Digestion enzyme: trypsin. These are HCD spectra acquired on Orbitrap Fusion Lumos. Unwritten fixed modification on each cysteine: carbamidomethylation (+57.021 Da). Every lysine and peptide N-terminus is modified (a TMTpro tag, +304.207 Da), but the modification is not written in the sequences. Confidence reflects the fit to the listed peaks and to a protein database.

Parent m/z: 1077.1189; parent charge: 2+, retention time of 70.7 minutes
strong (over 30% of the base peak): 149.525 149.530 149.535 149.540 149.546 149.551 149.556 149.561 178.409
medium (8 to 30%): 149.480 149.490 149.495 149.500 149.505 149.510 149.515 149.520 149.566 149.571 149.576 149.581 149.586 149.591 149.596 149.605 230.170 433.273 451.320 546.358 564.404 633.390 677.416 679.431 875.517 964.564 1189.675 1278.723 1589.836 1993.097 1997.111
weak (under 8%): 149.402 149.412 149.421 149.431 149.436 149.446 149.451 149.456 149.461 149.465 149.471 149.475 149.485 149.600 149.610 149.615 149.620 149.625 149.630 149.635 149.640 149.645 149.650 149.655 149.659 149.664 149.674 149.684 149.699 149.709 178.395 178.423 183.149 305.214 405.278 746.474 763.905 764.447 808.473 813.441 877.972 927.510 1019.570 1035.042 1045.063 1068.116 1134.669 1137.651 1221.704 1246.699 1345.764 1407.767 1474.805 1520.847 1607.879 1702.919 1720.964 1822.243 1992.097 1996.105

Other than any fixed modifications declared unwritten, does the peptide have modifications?
Modifications to report: none.

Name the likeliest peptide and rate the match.
QLSLEGSGLGVEDLK (almost certain, 99%)

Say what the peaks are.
[(451.320, "y1"), (564.404, "y2"), (679.431, "y3"), (808.473, "y4"), (964.564, "y6"), (1134.669, "y8"), (1221.704, "y9"), (1278.723, "y10"), (1407.767, "y11"), (1520.847, "y12"), (1607.879, "y13"), (1720.964, "y14"), (433.273, "b1"), (546.358, "b2"), (633.390, "b3"), (746.474, "b4"), (875.517, "b5"), (1019.570, "b7"), (1189.675, "b9"), (1246.699, "b10"), (1345.764, "b11"), (1474.805, "b12"), (1589.836, "b13"), (1702.919, "b14"), (405.278, "a1"), (1068.116, "precursor-H2O(2+)"), (305.214, "whole tag")]

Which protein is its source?
Synergin gamma (SYNRG, Q9UMZ2), residues 750 to 764.

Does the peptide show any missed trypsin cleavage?
Zero.